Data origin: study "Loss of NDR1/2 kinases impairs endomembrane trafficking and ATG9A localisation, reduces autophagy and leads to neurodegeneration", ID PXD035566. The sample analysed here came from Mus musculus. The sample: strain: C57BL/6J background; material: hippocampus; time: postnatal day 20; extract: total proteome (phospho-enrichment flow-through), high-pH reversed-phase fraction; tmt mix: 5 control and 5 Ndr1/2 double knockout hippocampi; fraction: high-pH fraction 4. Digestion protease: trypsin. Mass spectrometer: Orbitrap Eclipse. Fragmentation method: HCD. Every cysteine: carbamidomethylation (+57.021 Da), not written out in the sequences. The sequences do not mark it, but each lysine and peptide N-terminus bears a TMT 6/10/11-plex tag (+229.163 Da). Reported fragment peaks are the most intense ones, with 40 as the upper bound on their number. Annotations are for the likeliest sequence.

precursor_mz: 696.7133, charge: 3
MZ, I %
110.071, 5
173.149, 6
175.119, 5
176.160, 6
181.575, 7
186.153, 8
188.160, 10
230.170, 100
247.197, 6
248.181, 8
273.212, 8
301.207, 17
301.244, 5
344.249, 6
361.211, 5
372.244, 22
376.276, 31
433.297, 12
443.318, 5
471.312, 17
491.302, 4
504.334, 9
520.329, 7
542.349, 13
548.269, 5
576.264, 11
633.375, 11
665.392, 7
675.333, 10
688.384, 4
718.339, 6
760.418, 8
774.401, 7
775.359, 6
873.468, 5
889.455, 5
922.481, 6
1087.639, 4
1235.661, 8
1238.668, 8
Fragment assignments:
| m/z | ion |
|---|---|
| 376.276 | y1 |
| 491.302 | y2 |
| 361.211 | b1 |
| 718.339 | b4 |
| 775.359 | b5 |
| 230.170 | cleaved tag |
Rank 1: MNQDGLTPQQRVDK (90%)
Mods: only the fixed ones
Calculated monoisotopic mass: 2087.1199 Da
Precursor error: -0.9 ppm
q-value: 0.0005
From protein: Hippocalcin-like protein 4 (Hpcal4, Q8BGZ1)
Location: 140-153
Protein's organism: Mus musculus
Measured neutral mass: 2087.118 Da
Order taken from the database: N2-D4, L6-V12
Probably co-isolated: GCEVVVSGK [z=2] - y2 433.297, y3 520.329, b3 576.264, b4 675.333, b5 774.401, b6 873.468